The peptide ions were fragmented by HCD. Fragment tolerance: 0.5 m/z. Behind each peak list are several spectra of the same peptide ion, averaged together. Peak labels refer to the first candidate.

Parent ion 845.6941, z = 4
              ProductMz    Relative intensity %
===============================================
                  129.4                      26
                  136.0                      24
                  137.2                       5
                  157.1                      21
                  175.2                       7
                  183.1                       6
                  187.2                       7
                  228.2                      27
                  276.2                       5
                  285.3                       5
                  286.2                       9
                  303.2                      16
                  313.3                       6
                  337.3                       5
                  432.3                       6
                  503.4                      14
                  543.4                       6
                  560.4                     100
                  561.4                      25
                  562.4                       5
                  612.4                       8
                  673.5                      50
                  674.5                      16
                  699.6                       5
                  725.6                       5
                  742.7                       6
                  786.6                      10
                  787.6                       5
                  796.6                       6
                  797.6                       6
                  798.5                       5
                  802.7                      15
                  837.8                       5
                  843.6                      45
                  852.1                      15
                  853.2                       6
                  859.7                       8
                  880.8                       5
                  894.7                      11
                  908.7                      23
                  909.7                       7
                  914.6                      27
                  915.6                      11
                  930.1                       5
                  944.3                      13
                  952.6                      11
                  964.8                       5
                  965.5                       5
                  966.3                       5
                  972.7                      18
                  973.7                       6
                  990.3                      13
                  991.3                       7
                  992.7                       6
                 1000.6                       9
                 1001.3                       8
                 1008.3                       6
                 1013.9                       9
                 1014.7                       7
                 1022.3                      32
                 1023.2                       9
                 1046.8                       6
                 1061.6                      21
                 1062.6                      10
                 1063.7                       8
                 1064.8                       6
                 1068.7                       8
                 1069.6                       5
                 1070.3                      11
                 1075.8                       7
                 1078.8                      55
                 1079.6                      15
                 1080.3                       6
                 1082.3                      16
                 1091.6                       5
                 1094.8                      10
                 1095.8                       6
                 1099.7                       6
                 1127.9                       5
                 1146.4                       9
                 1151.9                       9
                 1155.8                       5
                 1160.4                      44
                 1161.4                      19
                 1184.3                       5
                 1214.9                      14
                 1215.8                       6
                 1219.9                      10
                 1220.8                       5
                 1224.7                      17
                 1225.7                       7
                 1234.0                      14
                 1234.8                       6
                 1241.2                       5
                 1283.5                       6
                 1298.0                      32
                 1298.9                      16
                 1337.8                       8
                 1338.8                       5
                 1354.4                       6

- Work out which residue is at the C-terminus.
  R, that is, arginine.

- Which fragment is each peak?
  175.2 y1 +R, 303.2 y2 +Q, 432.3 y3 +E, 503.4 y4 +A, 560.4 y5 +G, 673.5 y6 +I, 337.3 y6++, 786.6 y7 +L, 843.6 y8 +G, 914.6 y9 +A, 1061.6 y10 +F, 1224.7 y11 +Y, 1337.8 y12 +L, 880.8 y16++, 1214.9 y23++, 157.1 b2 +GV, 228.2 b3 +A, 952.6 b10, 1022.3 b21++, 1078.8 b22++ +L, 1160.4 b23++ +Y, 1234.0 b24++ +F, 1298.0 b26++ +AG, 1354.4 b27++ +L, 286.2 y2-NH3, 543.4 y5-NH3, 797.6 b9-H2O, 313.3 a4, 972.7 b20++ or y18-H2O++, 136.0 Imm-Y, 561.4 y5 isotope, 674.5 y6 isotope, 787.6 y7 isotope, 915.6 y9 isotope, 1062.6 y10 isotope, 1225.7 y11 isotope, 1338.8 y12 isotope

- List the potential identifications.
  GVAIGNGFVHPAAQVTTHADVLYFAGLIGAEQR (prob. 0.99)

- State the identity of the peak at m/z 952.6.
  Ion b10 is the peak at m/z 952.6: the first 10 residues (GVAIGNGFVH), charge 1+.

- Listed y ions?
  y1, y2, y3, y4, y5, y6, y7, y8, y9, y10, y11, y12, y16 and y23.

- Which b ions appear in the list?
  b2, b3, b10, b21, b22, b23, b24, b26 and b27.